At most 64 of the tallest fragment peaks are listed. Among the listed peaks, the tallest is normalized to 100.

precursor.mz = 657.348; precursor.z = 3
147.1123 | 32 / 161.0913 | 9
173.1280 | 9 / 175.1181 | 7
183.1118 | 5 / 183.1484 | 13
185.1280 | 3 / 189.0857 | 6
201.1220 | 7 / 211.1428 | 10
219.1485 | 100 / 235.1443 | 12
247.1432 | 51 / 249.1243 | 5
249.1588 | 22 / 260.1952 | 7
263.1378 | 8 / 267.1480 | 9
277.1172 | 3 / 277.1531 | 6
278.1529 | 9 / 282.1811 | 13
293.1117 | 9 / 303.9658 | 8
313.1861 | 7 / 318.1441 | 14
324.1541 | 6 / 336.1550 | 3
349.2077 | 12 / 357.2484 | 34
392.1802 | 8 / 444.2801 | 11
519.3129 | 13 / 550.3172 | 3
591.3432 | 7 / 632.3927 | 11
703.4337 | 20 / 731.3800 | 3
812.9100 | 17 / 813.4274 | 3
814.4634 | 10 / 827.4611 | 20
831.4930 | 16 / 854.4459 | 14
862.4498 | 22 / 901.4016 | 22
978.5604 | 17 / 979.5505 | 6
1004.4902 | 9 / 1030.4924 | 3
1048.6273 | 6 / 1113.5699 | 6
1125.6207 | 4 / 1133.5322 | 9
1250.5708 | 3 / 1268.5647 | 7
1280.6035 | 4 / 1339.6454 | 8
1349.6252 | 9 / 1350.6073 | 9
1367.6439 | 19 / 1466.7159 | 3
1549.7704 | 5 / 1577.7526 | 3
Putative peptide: FVVYEVLREDEFSPLK [99%]
Chemical formula: C93H140N20O27; Monoisotopic mass: 1969.0197 Da; Matched intensity: 38%; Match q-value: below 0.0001; Precursor neutral mass: 1969.022 Da
Fragment annotation: 147.1123 [y1], 260.1952 [y2], 357.2484 [y3], 444.2801 [y4], 591.3432 [y5], 731.3800 [y12^2], 812.9100 [y13^2], 862.4498 [y14^2], 247.1432 [b2], 219.1485 [a2], 392.1802 [int(VYE)]

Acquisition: Taxonomy: Homo sapiens. The study asks how loss of the E3 ubiquitin ligase TRAF7, mutated in meningioma, rewires the proteome of primary meningeal cells. These shotgun proteome runs likely compare TRAF7 knockdown (shTRAF7) with GFP control knockdown (shGFP), in triplicate. Conditions of this sample: material: primary meningeal cells; extract: tryptic digest, total proteome. The proteins were cleaved with trypsin. The data come from Q Exactive HF.